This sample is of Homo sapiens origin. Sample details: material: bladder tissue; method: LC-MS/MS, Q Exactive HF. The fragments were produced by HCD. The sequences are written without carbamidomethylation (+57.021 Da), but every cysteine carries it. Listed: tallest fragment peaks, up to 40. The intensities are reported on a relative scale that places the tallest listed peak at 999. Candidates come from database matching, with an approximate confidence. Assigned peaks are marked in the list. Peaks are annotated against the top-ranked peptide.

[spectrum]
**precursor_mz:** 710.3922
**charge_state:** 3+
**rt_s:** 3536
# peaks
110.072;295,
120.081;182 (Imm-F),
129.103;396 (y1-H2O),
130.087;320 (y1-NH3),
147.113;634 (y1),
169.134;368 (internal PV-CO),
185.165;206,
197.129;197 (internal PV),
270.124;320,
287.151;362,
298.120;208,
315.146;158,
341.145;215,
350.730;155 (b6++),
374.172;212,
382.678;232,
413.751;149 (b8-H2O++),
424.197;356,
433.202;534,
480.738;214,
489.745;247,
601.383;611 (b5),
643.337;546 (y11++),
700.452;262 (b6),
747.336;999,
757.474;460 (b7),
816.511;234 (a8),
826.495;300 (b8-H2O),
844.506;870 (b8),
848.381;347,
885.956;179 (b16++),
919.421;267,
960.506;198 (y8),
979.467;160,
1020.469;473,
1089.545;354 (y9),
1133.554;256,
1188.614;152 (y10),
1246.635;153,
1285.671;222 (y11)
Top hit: RIIAFVGSPVEDNEKDLVK (99%)
Formula: C95H157N25O30 | Precursor error: +0.9 ppm | Backbone bonds with an ion: 9 of 18 | From protein: 26S proteasome non-ATPase regulatory subunit 4 (PSMD4, P55036) | Species: Homo sapiens | Observed mass: 2128.155 Da | Order not shown by the fragments: R1-F5, D12-D16, L17-V18
Likely co-fragmented peptide: QWVSSGHTLLTATPQDMEK (3+), giving 315.15 is b2 | 747.34 is y6 | 848.38 is y7 | 919.42 is y8 | 1020.47 is y9 | 1133.55 is y10 | 1246.64 is y11